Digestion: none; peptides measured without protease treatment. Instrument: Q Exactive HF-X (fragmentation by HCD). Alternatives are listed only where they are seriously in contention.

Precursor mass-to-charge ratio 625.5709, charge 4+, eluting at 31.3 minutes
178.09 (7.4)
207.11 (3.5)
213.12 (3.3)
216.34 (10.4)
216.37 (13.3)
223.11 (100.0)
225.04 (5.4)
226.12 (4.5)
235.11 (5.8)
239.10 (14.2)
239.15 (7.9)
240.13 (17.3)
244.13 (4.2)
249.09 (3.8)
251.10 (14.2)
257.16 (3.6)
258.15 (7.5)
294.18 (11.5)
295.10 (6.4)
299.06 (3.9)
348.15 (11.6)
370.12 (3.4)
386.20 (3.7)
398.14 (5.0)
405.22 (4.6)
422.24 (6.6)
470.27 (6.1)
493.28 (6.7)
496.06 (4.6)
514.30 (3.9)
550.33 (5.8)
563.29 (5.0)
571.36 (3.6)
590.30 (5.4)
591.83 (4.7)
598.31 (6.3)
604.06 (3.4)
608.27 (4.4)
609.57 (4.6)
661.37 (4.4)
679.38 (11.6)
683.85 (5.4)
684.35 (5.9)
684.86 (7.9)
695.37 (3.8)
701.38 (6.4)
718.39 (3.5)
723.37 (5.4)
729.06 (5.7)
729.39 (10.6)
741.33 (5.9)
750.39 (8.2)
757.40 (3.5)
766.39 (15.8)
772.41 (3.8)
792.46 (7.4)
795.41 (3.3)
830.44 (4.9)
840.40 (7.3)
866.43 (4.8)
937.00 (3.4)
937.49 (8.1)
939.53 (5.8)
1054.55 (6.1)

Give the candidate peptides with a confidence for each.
{"SYM[Oxidation]TKNVKYADKDFLEKQKF": "99%"}

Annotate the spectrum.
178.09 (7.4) unassigned
207.11 (3.5) int YA-CO
213.12 (3.3) unassigned
216.34 (10.4) unassigned
216.37 (13.3) unassigned
223.11 (100.0) a2
225.04 (5.4) unassigned
226.12 (4.5) unassigned
235.11 (5.8) int YA
239.10 (14.2) unassigned
239.15 (7.9) unassigned
240.13 (17.3) int EK-H2O
244.13 (4.2) int DK
249.09 (3.8) int M[Oxidation]T
251.10 (14.2) b2
257.16 (3.6) int KQ
258.15 (7.5) int EK
294.18 (11.5) y2
295.10 (6.4) unassigned
299.06 (3.9) unassigned
348.15 (11.6) unassigned
370.12 (3.4) unassigned
386.20 (3.7) int EKQ
398.14 (5.0) b3
405.22 (4.6) y3-NH3
422.24 (6.6) y3
470.27 (6.1) y7 2+
493.28 (6.7) unassigned
496.06 (4.6) unassigned
514.30 (3.9) int EKQK
550.33 (5.8) y4
563.29 (5.0) unassigned
571.36 (3.6) unassigned
590.30 (5.4) unassigned
591.83 (4.7) y9 2+
598.31 (6.3) unassigned
604.06 (3.4) unassigned
608.27 (4.4) unassigned
609.57 (4.6) p-CH4SO 4+
661.37 (4.4) y5-H2O
679.38 (11.6) y5
683.85 (5.4) unassigned
684.35 (5.9) unassigned
684.86 (7.9) y11 2+
695.37 (3.8) unassigned
701.38 (6.4) y17 3+
718.39 (3.5) unassigned
723.37 (5.4) unassigned
729.06 (5.7) unassigned
729.39 (10.6) unassigned
741.33 (5.9) b6
750.39 (8.2) y18 3+
757.40 (3.5) unassigned
766.39 (15.8) y12 2+
772.41 (3.8) unassigned
792.46 (7.4) y6
795.41 (3.3) unassigned
830.44 (4.9) y13 2+
840.40 (7.3) b7
866.43 (4.8) unassigned
937.00 (3.4) y15 2+
937.49 (8.1) unassigned
939.53 (5.8) y7
1054.55 (6.1) y8

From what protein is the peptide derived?
Uncharacterized protein (HERILL_LOCUS7955, A0A7R8UQI8), residues 19 to 38.

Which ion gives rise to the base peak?
The peak at m/z 223.11 is the ion a2, which here means the first 2 residues (SY), charge 1+, minus CO.

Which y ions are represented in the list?
y2, y3, y4, y5, y6, y7, y8, y9, y11, y12, y13, y15, y17 and y18.

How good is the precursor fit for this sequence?
The calculated value is m/z 625.5702, and the resulting error is +1.2 ppm.